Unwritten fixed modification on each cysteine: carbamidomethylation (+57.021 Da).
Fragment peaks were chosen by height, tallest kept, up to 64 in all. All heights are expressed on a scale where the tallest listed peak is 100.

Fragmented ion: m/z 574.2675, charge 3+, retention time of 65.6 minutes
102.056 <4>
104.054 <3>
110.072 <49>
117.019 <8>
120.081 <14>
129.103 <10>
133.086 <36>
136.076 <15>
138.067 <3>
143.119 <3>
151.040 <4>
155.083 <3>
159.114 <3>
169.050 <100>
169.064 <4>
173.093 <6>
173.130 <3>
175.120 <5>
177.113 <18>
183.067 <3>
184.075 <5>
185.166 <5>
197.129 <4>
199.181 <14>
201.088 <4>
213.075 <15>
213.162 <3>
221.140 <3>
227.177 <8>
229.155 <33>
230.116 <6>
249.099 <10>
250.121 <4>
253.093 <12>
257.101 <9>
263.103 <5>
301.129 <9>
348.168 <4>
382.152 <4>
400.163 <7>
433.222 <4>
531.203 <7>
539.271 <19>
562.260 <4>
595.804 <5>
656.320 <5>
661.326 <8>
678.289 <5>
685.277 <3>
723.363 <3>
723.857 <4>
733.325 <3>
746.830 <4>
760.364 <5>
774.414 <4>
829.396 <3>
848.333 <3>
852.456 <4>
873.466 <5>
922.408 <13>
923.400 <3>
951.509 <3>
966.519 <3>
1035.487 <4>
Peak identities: y2 +PL (229.155); y6 (760.364); y7 +L (873.466); y10++ +PGY (595.804); y11++ +M (661.326); b2 +HD (253.093); b3 +F (400.163); b4 +M (531.203); b6 +PG (685.277); b7 +Y (848.333); b11++ (678.289); b12++ +H (746.830); b3-H2O (382.152); b4-H2O++ (257.101); Imm-E (102.056); Imm-M (104.054); Imm-H (110.072); Imm-F (120.081); Imm-Y (136.076)
Possible identities:
#1 HDFMPGYLHEQHPL - 0.99
Modified residues: none | Calculated monoisotopic mass: 1719.7828 Da | Share of listed intensity explained: 33% | Bond coverage: 8 of 13 | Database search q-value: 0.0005 | Protein's organism: Marchantia polymorpha | Measured neutral mass: 1719.781 Da | Cleavage: one end was not made by the enzyme

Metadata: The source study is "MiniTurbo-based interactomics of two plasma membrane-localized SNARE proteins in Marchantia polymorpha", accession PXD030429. Sample source (organism): Marchantia polymorpha. Peptides were produced with trypsin as the protease. Precursors were fragmented using HCD; instrument: Q Exactive.